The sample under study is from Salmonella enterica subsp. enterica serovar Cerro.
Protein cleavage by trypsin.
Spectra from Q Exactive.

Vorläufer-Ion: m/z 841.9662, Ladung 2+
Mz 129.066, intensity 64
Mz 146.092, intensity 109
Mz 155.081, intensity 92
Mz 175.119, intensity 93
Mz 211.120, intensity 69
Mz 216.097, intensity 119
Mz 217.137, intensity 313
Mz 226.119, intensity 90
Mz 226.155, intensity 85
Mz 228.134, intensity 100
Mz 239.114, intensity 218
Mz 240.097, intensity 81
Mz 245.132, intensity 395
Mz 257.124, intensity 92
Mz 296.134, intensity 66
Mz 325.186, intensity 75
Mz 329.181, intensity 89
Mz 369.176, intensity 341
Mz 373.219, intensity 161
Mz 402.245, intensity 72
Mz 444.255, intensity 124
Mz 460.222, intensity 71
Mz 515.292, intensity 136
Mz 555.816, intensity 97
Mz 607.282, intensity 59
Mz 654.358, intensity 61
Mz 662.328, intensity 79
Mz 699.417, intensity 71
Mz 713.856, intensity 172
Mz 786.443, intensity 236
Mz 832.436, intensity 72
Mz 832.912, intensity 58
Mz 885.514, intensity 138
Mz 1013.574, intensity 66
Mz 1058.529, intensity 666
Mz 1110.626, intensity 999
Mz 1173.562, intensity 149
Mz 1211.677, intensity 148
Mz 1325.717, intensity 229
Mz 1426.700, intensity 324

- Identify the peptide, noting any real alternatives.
  MLINTPQVSAIAAPTR (confidence 0.99)

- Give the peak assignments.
  y1+ 175.12 | y3+ 373.22 | y4+ 444.26 | y5+ 515.29 | y7+ 699.42 | y8+ 786.44 | y9+ 885.51 | y10+ 1013.57 | y11+ 1110.63 | y11++ 555.82 | y12+ 1211.68 | y13+ 1325.72 | b2+ 245.13 | y13-H2O++ 654.36 | a2+ 217.14 | internal-NT 216.10 | internal-PQ 226.12 | internal-IN 228.13 | internal-PQV 325.19 | internal-INT 329.18
Apparently also in the isolation window: QQPGVDPEAVMEGVAR (2+, m/z 841.91): b2+ 257.12 | y4+ 402.25 | y6+ 662.33 | y8+ 832.44 | y10+ 1058.53 | y11+ 1173.56 | y14+ 1426.70